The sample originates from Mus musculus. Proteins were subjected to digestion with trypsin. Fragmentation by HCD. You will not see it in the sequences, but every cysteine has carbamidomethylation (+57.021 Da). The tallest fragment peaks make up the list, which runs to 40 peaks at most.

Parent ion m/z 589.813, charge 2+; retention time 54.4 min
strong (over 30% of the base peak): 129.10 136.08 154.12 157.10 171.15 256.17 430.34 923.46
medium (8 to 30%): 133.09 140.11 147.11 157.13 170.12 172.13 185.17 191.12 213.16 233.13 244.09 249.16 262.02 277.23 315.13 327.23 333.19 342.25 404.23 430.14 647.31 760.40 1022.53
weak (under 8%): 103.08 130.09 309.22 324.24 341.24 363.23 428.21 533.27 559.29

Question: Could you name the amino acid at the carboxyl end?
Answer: K (lysine).

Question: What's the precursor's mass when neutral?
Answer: Taking the proton mass 1.00728 off the m/z and then multiplying by 2 gives 1177.611 Da.

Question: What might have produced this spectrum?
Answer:
* [Carbamyl]-LVYLNEAWK: 90%

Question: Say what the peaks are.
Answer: 157.10 -> b1, 129.10 -> a1, 923.46 -> y7, 136.08 -> Imm-Y, 256.17 -> b2, 647.31 -> y5, 760.40 -> y6, 333.19 -> y2, 315.13 -> internal NEA, 404.23 -> y3, 244.09 -> internal NE, 147.11 -> y1, 1022.53 -> y8, 533.27 -> y4, 428.21 -> internal LNEA, 130.09 -> y1-NH3

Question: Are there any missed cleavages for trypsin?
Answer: Count: 0.

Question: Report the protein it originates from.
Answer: Vitamin K epoxide reductase complex subunit 1-like protein 1 (Vkorc1l1, Q6TEK5), residues 160 to 168.

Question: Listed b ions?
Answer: b1 and b2.

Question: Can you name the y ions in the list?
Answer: y1, y2, y3, y4, y5, y6, y7 and y8.